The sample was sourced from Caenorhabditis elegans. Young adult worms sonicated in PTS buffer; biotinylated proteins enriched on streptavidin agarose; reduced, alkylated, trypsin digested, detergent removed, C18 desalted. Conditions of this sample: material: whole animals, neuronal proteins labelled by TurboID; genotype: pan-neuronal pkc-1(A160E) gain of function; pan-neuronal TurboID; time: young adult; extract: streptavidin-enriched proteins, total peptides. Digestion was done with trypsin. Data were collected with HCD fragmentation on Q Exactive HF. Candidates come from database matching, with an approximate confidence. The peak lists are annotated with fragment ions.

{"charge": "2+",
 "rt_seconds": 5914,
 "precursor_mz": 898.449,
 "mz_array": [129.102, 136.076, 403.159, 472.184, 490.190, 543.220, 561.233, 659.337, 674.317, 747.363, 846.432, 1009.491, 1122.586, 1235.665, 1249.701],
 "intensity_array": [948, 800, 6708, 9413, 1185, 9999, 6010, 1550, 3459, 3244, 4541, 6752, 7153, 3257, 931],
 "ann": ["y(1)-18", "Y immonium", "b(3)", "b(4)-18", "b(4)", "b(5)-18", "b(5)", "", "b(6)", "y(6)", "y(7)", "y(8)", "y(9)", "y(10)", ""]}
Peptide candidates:
  (pyro)-QYQSAILYVNDDQKK - almost certain, 99%
Theoretical neutral mass: 1794.8788 Da
Intensity explained: 96%
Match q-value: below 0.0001
Source protein: peptide-methionine (S)-S-oxide reductase (msra-1, O02089)
Protein's organism: Caenorhabditis elegans
Observed mass: 1794.883 Da
Residues whose order the peaks leave open: Q1-Q3, N10-K15